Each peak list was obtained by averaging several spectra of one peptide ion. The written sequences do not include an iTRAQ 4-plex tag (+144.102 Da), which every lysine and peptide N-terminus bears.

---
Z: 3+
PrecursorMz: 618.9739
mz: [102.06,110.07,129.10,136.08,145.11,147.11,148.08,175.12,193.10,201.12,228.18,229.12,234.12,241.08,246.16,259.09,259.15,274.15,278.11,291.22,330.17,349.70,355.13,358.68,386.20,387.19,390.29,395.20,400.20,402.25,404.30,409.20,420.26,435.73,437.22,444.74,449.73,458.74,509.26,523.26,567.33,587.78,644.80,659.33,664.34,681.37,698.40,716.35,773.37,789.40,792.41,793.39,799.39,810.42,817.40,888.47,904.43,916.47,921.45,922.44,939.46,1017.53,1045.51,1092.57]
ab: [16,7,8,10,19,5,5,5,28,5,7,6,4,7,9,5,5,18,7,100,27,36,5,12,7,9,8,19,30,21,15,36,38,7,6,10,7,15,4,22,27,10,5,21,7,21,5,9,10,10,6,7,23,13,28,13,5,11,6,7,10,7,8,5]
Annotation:
- y1 +K, 291.22
- y2 +E, 420.26
- y3 +F, 567.33
- y4 +N, 681.37
- y5 +E, 810.42
- y6 +E, 939.46
- b4, 659.33
- b4^2, 330.17
- b5 +G, 716.35
- b5^2, 358.68
- b6 +T, 817.40
- b6^2, 409.20
- b7 +V, 916.47
- b7^2, 458.74
- b8 +E, 1045.51
- b8^2, 523.26
- b9^2 +E, 587.78
- b10^2 +N, 644.80
- y2-H2O, 402.25
- y4-NH3, 664.34
- y5-H2O, 792.41
- y5-NH3, 793.39
- y6-H2O, 921.45
- y6-NH3, 922.44
- b6-H2O, 799.39
- b6-H2O^2, 400.20
- b7-H2O^2, 449.73
- a6, 789.40
- a7, 888.47
- internal TV, 201.12
- internal VE, 229.12
- internal EE-H2O, 241.08
- internal EE, 259.09
- internal GTVE, 387.19
- Imm-E, 102.06
- tag ion, 145.11
Likeliest peptide: RNEDGTVEENFEK, near certain, 99%
Formula: C72[13C]6H123N21[15N]2O29; Share of listed intensity explained: 70%; Order not shown by the fragments: R1-D4

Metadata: Sample origin: Plasmodium falciparum. Precursors were fragmented using HCD.